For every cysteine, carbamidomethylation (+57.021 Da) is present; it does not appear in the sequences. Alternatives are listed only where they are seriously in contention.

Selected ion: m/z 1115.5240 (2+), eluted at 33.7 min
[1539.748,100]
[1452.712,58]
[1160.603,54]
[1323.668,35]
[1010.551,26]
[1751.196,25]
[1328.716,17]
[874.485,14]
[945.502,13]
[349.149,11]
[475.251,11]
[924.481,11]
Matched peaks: y8 at 874.49; y9 at 945.50; y11 at 1160.60; y12 at 1323.67; y13 at 1452.71; y14 at 1539.75; b3 at 349.15
Ranking:
- NYANDLSEYNTAVNSVTAQR, 90%
Elemental formula: C93H144N28O36
Calculated mass: 2229.0298 Da
Error: +1.6 ppm
Intensity explained: 76%
Backbone bonds with an ion: 7 of 19
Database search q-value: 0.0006
Neutral mass: 2229.033 Da

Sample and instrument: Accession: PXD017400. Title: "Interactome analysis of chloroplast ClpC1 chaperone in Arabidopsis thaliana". The sample was prepared from Arabidopsis thaliana. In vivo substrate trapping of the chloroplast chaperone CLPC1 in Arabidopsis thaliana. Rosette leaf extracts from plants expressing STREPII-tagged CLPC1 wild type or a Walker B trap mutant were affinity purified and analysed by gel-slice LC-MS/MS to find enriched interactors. Conditions of this sample: material: rosette leaf, StrepTactin affinity eluate. The protease used was trypsin. Instrument for these spectra: Q Exactive.